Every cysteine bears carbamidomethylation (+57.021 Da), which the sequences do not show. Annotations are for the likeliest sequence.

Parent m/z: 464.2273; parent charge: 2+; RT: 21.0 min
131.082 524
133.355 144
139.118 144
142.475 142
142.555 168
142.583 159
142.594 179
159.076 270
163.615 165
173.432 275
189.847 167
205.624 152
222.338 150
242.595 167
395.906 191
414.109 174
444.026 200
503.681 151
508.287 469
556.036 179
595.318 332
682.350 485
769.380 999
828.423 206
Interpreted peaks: 508.287 (y4), 595.318 (y5 +S), 682.350 (y6 +S), 769.380 (y7 +S), 159.076 (b2 +SA), 131.082 (a2)
Leading candidate: SASSSPETR(+6.02), 99%
Modifications: a heavy SILAC label on R9
Calculated monoisotopic mass: 926.4401 Da
Explained intensity: 50%
Bonds covered: 4 of 8
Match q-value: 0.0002
Order not fixed by the main ion series: S1-A2, P6-R9

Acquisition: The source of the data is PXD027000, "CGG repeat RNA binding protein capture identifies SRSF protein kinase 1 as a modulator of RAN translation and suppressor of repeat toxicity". Sample organism: Homo sapiens. The sample: strain: HEK293T; material: cells; extract: FLAG pull-down of PP7-tagged RNA. The digesting enzyme was trypsin. Acquisition details: instrument Orbitrap Fusion, fragmentation HCD.